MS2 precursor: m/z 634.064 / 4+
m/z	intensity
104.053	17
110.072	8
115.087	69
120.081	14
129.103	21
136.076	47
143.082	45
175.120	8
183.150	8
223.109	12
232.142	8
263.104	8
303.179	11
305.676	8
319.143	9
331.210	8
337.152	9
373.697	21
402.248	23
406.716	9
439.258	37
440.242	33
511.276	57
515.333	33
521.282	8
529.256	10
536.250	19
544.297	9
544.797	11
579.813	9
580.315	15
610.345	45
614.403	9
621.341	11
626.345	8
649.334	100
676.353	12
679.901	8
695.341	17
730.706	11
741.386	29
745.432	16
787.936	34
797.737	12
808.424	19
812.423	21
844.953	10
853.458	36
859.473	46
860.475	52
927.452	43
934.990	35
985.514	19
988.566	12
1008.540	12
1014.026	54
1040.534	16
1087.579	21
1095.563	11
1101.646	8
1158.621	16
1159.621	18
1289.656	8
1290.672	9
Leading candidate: AAGGSYGTYMSEEKLKDMVLAVGR (90%)
Mods: none; Formula: C109H177N29O36S2; Calculated monoisotopic mass: 2532.2352 Da; Bond coverage: 17 of 23; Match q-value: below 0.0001; Organism: Methanococcus maripaludis
Explained peaks:
imm. M 104.053
a2 115.087
imm. Y 136.076
b2 143.082
y1 175.120
y2 232.142
y3 331.210
y4 402.248
y5 515.333
y6 614.403
y18³⁺ 676.353
y12²⁺ 679.901
y19³⁺ 730.706
y14²⁺ 787.936
y22³⁺ 797.737
y15-NH3²⁺ 844.953
y15²⁺ 853.458
y8 860.475
y16²⁺ 934.990
y17²⁺ 985.514
y9 988.566
y18²⁺ 1014.026
y19²⁺ 1095.563
y10 1101.646
Apparently also in the isolation window: RSEYIPLLDAMVAHAGR/3 at m/z 633.67, with y3 303.179, y4 440.242, y5 511.276, b4 536.250, y6 610.345, b5 649.334, y7 741.386, y8 812.423, b7 859.473, y9 927.452, y10 1040.534, b9 1087.579, b10 1158.621, b11 1289.656

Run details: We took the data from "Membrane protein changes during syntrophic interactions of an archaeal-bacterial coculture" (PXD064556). The study covers Nitratidesulfovibrio vulgaris str. Hildenborough and Methanococcus maripaludis S2. Sample details: material: whole cells; medium: CCMA medium, anaerobic, 37 °C; time: stationary phase. Digest: trypsin. How were the spectra acquired? On Orbitrap Exploris 480, using HCD.